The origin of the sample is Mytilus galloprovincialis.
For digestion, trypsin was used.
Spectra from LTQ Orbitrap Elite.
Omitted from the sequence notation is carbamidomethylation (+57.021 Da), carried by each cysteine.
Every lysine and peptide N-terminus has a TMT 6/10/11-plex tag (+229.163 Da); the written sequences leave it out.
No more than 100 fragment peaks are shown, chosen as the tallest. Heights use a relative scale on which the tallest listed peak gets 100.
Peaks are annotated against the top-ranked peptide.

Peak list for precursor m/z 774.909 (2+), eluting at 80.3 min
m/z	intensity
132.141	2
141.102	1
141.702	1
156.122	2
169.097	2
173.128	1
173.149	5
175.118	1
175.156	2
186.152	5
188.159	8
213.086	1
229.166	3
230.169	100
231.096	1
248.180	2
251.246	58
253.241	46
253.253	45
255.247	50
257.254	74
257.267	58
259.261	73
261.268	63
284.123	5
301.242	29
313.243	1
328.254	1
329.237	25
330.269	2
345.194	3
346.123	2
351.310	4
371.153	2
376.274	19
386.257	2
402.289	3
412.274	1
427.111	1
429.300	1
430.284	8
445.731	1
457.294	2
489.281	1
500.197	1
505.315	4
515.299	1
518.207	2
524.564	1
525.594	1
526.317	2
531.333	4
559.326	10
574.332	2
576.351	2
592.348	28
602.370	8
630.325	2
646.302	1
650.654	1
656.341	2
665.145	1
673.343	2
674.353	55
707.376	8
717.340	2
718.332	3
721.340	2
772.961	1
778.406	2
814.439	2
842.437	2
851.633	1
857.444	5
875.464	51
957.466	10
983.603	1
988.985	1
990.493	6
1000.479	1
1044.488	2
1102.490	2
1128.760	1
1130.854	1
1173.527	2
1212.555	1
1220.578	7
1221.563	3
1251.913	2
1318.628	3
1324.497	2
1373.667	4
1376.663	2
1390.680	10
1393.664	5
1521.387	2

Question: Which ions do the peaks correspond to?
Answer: 376.274 y1 | 505.315 y2 | 592.348 y3 | 707.376 y4 | 778.406 y5 | 875.464 y6 | 990.493 y7 | 1220.578 y9 | 329.237 b1 | 430.284 b2 | 559.326 b3 | 674.353 b4 | 842.437 b6 | 957.466 b7 | 574.332 y3-H2O | 857.444 y6-H2O | 412.274 b2-H2O | 656.341 b4-H2O | 301.242 a1 | 402.289 a2 | 531.333 a3 | 284.123 int(DPA) | 346.123 int(TED) | 371.153 int(PADS) | 500.197 int(PADSE) | 230.169 tag ion

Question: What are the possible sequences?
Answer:
* VTEDPADSEK, 99%

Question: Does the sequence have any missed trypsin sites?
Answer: No missed cleavages.

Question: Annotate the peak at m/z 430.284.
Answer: The m/z 430.284 peak is b2, meaning the first 2 residues (VT), charge 1+.